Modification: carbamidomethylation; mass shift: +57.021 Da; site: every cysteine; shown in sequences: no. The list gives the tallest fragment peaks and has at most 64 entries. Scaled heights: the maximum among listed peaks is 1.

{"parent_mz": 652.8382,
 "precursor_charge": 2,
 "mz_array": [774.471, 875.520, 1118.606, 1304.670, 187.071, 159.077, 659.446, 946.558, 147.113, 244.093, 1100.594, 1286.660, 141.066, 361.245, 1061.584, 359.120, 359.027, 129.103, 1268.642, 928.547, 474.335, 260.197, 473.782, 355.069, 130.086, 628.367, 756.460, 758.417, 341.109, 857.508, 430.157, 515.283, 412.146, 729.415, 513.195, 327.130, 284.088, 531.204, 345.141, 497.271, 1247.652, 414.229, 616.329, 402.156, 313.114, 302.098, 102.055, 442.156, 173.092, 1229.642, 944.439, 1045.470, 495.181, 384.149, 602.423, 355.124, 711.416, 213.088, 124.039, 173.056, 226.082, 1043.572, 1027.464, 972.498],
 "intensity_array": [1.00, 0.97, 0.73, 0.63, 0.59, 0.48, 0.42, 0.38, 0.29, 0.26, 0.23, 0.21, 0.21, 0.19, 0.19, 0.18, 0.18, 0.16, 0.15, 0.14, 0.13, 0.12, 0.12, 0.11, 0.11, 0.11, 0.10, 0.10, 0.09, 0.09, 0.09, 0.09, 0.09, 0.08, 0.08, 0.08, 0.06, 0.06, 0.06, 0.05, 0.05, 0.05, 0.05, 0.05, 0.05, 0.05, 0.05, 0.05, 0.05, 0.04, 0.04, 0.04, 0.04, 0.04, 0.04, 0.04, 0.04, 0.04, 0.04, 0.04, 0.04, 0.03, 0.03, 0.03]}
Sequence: no confident match
Observed mass: 1303.662 Da

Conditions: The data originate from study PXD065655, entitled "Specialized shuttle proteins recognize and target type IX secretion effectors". Biological source: Flavobacterium johnsoniae. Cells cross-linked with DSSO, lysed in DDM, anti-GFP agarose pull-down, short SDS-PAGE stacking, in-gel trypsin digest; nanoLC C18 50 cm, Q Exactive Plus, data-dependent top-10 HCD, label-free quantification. Conditions of this sample: strain: CJ1827 (streptomycin-resistant derivative of ATCC 17061); material: cell lysate; medium: Casitone Yeast Extract (CYE); extract: anti-GFP co-immunoprecipitation after DSSO cross-linking. Enzymatic digestion was performed using trypsin. Recorded on Q Exactive Plus. The software merged each recognised isotope cluster into one peak at charge 1.